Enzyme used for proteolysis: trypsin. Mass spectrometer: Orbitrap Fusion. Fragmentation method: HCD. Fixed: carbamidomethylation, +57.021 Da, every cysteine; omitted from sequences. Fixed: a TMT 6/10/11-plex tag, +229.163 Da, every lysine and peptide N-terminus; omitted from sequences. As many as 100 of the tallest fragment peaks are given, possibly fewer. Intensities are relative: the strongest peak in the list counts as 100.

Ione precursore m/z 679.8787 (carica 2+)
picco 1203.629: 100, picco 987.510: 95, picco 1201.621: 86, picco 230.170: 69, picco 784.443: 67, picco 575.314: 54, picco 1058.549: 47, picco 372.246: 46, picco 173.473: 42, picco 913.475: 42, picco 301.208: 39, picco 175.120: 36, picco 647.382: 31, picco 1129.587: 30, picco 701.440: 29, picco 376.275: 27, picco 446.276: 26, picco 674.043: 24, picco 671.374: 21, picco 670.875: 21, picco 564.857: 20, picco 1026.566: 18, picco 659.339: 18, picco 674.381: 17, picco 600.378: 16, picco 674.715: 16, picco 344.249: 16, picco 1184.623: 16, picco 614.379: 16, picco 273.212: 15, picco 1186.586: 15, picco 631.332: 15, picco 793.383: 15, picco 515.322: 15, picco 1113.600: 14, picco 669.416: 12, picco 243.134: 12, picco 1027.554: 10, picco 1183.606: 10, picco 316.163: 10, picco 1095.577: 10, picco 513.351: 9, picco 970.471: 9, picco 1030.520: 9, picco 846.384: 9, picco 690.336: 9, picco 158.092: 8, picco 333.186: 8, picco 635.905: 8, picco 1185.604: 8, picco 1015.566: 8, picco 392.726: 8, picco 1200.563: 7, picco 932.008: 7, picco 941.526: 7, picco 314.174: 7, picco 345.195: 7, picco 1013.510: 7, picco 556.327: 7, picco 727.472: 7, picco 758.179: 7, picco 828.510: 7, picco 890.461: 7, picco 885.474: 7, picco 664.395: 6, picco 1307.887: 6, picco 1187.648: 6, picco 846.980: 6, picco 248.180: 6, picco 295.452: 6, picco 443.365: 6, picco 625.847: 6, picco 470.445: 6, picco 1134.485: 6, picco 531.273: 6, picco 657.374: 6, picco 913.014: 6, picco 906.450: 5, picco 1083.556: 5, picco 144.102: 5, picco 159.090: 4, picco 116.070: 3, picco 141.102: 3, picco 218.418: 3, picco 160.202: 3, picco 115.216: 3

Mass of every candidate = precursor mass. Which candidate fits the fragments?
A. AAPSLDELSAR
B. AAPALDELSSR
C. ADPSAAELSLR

Which one? A, AAPSLDELSAR. Looking at matched b and y ions, we get 17 for A, 7 for B and 4 for C.

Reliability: secure, 99%
Identified fragments: 158.092 (y1-17) | 175.120 (y1) | 230.170 (intact tag) | 243.134 (int EL) | 273.212 (a1) | 301.208 (b1) | 316.163 (y3-17) | 333.186 (y3) | 344.249 (a2) | 372.246 (b2) | 446.276 (y4) | 556.327 (b4) | 575.314 (y5) | 669.416 (b5) | 670.875 (precursor-18^2+) | 671.374 (precursor-17^2+) | 690.336 (y6) | 784.443 (b6) | 890.461 (y8) | 913.475 (b7) | 970.471 (y9-17) | 987.510 (y9) | 1026.566 (b8) | 1058.549 (y10) | 1095.577 (b9-18) | 1113.600 (b9) | 1184.623 (b10)